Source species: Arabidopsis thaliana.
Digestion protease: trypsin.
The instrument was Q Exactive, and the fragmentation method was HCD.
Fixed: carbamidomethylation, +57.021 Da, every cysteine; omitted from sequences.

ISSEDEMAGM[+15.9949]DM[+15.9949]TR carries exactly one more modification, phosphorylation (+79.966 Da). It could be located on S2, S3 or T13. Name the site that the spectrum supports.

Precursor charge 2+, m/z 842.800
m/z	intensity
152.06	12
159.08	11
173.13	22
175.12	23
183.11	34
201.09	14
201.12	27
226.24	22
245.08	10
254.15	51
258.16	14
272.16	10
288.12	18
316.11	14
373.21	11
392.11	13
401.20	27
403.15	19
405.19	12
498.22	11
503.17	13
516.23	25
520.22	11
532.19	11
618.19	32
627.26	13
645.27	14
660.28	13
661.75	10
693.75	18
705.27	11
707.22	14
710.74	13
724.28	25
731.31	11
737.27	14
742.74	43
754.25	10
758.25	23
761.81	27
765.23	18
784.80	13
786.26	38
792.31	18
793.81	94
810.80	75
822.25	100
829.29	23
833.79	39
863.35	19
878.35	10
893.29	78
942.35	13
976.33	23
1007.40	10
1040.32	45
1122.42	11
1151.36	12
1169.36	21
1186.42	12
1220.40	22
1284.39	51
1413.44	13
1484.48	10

The residue carrying it is T13: ISSEDEMAGM[+15.9949]DM[+15.9949]T[+79.9663]R. The assignment to T13 agrees with y4 at 618.19, y6 at 822.25 and y7 at 893.29, while the assignment to S3 does not. Ion(s) y12++ at 742.74, y6 at 822.25 and y7 at 893.29: match for T13, no match for S2.

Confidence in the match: near certain, 99%
Explained peaks:
* 173.13 = a2
* 175.12 = y1
* 183.11 = b2-H2O
* 201.12 = b2
* 245.08 = internal-ED
* 258.16 = y2-H3PO4
* 405.19 = y3-H3PO4
* 503.17 = y3
* 520.22 = y4-H3PO4
* 618.19 = y4
* 693.75 = y12-H3PO4++
* 710.74 = y12-CH4SO++
* 724.28 = y6-H3PO4
* 737.27 = y13-H3PO4++
* 742.74 = y12++
* 758.25 = y6-CH4SO
* 765.23 = y5
* 786.26 = y13++
* 792.31 = b7
* 793.81 = prec-H3PO4++
* 810.80 = prec-CH4SO++
* 822.25 = y6
* 829.29 = y7-CH4SO
* 833.79 = prec-H2O++
* 863.35 = b8
* 893.29 = y7
* 1484.48 = y12